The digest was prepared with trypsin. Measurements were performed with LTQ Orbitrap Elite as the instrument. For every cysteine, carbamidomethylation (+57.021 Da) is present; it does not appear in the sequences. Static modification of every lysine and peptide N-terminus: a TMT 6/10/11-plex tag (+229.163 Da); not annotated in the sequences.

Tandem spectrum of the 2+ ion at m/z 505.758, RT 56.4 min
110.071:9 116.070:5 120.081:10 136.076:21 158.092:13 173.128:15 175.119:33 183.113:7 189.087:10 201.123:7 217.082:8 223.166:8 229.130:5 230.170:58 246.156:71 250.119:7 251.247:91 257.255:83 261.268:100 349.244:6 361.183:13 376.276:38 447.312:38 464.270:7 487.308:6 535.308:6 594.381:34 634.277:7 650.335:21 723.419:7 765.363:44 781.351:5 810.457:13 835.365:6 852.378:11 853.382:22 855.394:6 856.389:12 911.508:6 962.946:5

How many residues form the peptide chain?
It contains 7 residues.

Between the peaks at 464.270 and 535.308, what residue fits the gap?
Gap of 71.038 observed, consistent with residue mass 71.037 for alanine (A).

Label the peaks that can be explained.
175.119 is y1 +R, 246.156 is y2 +A, 361.183 is y3 +D, 634.277 is y6 +SAD, 464.270 is b2 +FS, 535.308 is b3 +A, 650.335 is b4 +D, 765.363 is b5 +D, 158.092 is y1-NH3, 229.130 is y2-NH3, 349.244 is a1, 120.081 is immonium F, 230.170 is cleaved tag

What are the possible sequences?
{"FSADDAR": "99%"}